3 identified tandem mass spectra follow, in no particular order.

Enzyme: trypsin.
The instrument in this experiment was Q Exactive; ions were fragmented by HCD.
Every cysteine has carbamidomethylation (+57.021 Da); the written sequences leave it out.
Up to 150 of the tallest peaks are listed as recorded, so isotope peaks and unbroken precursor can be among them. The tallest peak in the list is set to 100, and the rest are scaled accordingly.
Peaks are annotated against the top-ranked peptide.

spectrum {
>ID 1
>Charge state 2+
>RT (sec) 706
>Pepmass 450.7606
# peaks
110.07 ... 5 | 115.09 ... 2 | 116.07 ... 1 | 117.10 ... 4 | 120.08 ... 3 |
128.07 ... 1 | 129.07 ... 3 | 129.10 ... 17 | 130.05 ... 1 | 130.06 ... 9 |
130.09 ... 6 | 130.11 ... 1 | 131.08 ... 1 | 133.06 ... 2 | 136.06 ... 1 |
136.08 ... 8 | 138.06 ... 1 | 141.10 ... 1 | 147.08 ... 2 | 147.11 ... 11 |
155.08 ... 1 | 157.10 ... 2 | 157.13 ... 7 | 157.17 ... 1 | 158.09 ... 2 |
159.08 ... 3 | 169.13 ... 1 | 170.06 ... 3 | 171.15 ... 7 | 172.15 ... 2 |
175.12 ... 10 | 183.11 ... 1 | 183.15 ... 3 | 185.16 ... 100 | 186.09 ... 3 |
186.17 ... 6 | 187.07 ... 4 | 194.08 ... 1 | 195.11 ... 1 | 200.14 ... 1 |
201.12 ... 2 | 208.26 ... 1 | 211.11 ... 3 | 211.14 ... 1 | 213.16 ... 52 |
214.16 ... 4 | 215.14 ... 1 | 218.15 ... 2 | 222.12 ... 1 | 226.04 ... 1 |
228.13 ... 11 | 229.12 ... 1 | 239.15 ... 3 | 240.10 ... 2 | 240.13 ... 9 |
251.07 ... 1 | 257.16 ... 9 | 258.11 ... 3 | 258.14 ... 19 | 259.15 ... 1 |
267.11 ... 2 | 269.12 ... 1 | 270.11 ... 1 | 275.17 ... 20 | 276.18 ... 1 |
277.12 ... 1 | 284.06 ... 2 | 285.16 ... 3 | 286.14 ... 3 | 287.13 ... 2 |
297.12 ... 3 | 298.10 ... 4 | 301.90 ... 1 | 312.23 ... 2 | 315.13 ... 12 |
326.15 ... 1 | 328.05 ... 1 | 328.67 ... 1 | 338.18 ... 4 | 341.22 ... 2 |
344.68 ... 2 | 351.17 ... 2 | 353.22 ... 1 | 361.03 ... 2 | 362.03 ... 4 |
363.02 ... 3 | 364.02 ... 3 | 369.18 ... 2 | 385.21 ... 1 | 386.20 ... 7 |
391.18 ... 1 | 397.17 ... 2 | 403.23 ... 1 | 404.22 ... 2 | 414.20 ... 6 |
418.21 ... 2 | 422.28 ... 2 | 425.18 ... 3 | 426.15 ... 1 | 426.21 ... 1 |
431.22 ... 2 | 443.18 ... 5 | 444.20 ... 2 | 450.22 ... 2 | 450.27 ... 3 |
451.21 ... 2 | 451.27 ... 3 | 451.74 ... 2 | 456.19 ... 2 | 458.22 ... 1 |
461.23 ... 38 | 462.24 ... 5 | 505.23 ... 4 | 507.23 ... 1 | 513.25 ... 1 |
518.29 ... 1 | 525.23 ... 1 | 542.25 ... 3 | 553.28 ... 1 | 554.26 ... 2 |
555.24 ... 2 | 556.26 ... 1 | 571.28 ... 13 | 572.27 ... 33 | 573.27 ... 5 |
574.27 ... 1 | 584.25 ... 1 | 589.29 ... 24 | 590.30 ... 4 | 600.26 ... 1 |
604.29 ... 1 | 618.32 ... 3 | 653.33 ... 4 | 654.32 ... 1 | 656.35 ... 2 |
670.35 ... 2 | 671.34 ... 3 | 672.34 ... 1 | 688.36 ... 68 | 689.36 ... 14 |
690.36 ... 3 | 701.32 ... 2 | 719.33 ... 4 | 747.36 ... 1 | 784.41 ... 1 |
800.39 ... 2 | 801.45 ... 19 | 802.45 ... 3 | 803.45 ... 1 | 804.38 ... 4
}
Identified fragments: 129.10 [y1-H2O] | 130.09 [y1-NH3] | 147.11 [y1] | 158.09 [int(QG-CO)] | 159.08 [int(GE-CO)] | 185.16 [a2] | 186.09 [int(QG)] | 186.17 [a2 13C] | 187.07 [int(GE)] | 200.14 [int(VQ-CO)] | 213.16 [b2] | 214.16 [b2 13C] | 228.13 [int(VQ)] | 240.10 [int(EQ-H2O)] | 257.16 [y2-H2O] | 258.11 [int(EQ)] | 258.14 [y2-NH3] | 259.15 [y2-NH3 13C] | 275.17 [y2] | 285.16 [int(VQG)] | 286.14 [y5-H2O^2] | 297.12 [int(QGE-H2O)] | 312.23 [b3] | 315.13 [int(QGE)] | 341.22 [int(LVQ)] | 344.68 [y6^2] | 386.20 [y3-H2O] | 404.22 [y3] | 414.20 [int(VQGE)] | 422.28 [b4-H2O] | 444.20 [y4-NH3] | 461.23 [y4] | 462.24 [y4 13C] | 571.28 [y5-H2O] | 572.27 [y5-NH3] | 573.27 [y5-NH3 13C] | 574.27 [y5-NH3 13C2] | 589.29 [y5] | 590.30 [y5 13C] | 670.35 [y6-H2O] | 671.34 [y6-NH3] | 672.34 [y6-NH3 13C] | 688.36 [y6] | 689.36 [y6 13C] | 690.36 [y6 13C2] | 784.41 [y7-NH3] | 801.45 [y7] | 802.45 [y7 13C] | 803.45 [y7 13C2]
Best candidate: VLVQGEQK
Probability: 99%
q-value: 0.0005
Observed mass: 899.507 Da

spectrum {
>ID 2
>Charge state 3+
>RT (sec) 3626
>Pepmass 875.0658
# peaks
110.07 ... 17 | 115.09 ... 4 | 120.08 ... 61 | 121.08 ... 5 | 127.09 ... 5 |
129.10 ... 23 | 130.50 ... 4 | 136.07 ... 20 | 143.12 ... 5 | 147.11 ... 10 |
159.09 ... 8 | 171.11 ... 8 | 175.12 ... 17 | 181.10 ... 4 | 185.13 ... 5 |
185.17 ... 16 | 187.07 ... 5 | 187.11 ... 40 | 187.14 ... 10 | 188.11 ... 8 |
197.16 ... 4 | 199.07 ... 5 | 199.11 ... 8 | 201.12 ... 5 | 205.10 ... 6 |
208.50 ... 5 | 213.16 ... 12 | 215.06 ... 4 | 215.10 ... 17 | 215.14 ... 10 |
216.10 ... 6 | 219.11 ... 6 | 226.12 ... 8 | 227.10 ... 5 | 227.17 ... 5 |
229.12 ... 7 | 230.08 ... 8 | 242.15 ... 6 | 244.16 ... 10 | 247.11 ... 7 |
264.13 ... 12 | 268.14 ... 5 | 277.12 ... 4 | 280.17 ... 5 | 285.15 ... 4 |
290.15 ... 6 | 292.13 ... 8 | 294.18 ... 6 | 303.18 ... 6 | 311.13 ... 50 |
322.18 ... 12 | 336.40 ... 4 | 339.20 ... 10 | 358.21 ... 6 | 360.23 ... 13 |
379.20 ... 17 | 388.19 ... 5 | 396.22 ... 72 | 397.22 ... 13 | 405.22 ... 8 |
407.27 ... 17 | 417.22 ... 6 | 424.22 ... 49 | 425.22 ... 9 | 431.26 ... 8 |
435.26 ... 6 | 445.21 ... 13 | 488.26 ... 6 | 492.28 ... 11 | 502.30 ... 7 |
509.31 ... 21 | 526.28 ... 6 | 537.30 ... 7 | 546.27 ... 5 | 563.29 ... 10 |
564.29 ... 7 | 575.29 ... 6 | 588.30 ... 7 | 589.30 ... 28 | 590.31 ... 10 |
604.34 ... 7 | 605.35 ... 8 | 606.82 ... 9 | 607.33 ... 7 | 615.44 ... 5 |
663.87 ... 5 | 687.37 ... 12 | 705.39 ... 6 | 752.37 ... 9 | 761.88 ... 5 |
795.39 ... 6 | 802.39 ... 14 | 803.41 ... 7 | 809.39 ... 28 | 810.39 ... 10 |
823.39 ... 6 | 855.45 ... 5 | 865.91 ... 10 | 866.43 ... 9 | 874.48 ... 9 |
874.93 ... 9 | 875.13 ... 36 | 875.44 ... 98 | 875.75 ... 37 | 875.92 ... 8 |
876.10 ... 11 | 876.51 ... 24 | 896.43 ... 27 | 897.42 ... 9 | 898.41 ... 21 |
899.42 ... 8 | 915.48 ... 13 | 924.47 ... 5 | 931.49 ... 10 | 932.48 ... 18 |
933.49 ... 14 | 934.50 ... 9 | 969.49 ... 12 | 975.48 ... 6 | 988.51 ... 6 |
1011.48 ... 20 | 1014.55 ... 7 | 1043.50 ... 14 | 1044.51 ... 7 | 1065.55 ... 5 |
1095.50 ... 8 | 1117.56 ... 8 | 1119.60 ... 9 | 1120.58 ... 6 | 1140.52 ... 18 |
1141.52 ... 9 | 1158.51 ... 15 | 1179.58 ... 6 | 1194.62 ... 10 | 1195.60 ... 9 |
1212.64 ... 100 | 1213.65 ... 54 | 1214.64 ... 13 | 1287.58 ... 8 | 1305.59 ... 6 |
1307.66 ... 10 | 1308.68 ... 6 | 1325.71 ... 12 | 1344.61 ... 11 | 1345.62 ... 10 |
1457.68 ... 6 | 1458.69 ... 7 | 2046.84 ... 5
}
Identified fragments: 120.08 [imm(F)] | 121.08 [imm(F) 13C] | 136.07 [imm(Y)] | 159.09 [imm(W)] | 175.12 [y1] | 185.17 [a2] | 213.16 [b2] | 290.15 [int(FAA)] | 292.13 [int(FSG)] | 303.18 [y2] | 360.23 [b3] | 417.22 [y3] | 431.26 [b4] | 488.26 [y4] | 502.30 [b5] | 589.30 [y5] | 590.31 [y5 13C] | 752.37 [y6] | 803.41 [b7] | 809.39 [y7] | 810.39 [y7 13C] | 896.43 [y8] | 897.42 [y8 13C] | 1043.50 [y9] | 1140.52 [y10-H2O] | 1141.52 [y10-H2O 13C] | 1158.51 [y10] | 1287.58 [y11-H2O] | 1305.59 [y11]
Best candidate: VIFAAWDAGGNDTFDFSGYTANQR
Probability: 99%
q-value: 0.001
Observed mass: 2622.176 Da

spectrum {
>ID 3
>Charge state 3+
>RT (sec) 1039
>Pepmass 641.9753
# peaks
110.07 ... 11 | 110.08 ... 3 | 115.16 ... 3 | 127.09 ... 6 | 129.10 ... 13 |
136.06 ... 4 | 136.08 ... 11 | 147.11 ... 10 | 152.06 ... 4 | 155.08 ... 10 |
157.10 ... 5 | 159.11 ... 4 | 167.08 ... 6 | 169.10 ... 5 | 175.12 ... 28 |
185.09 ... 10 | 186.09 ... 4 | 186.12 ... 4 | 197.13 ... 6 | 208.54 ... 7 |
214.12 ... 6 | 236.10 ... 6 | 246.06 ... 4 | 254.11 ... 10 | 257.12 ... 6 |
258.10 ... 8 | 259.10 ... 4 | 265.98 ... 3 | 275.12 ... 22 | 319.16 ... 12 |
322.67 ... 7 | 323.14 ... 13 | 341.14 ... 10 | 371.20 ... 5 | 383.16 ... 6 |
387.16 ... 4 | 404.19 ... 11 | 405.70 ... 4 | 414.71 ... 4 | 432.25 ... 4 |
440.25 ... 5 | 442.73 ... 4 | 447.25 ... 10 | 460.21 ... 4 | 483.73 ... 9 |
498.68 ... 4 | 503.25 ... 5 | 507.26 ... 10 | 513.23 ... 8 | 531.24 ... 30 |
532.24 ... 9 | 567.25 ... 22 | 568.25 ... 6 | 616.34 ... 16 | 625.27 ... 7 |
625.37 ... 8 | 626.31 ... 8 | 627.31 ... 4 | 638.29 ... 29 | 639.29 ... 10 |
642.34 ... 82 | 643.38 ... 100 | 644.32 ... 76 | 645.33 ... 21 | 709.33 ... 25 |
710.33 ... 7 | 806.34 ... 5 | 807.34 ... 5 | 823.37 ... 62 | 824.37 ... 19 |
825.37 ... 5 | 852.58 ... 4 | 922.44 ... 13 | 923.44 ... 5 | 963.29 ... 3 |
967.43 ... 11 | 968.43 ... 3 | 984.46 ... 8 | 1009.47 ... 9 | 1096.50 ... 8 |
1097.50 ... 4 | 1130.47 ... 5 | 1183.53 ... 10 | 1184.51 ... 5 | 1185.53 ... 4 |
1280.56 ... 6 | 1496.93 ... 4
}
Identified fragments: 110.07 [imm(H)] | 136.08 [imm(Y)] | 157.10 [int(PS-CO)] | 167.08 [int(PS-H2O)] | 175.12 [y1] | 185.09 [int(PS)] | 186.09 [int(NA)] | 186.12 [int(VN-CO)] | 214.12 [int(VN)] | 257.12 [int(NAA)] | 275.12 [b2] | 322.67 [b7^2] | 371.20 [b8^2] | 387.16 [y3-NH3] | 404.19 [y3] | 405.70 [b9-H2O^2] | 414.71 [b9^2] | 460.21 [b5] | 503.25 [a6] | 513.23 [b6-H2O] | 531.24 [b6] | 532.24 [b6 13C] | 567.25 [y4] | 568.25 [y4 13C] | 626.31 [b7-H2O] | 627.31 [b7-H2O 13C] | 638.29 [y5] | 639.29 [y5 13C] | 644.32 [b7] | 645.33 [b7 13C] | 709.33 [y6] | 710.33 [y6 13C] | 806.34 [y7-NH3] | 823.37 [y7] | 824.37 [y7 13C] | 825.37 [y7 13C2] | 922.44 [y8] | 923.44 [y8 13C] | 984.46 [b11-H2O] | 1009.47 [y9] | 1096.50 [y10] | 1097.50 [y10 13C] | 1183.53 [y11]
Best candidate: HHGGAALPSSSVNAAYNDR
Probability: 99%
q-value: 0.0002
Observed mass: 1922.904 Da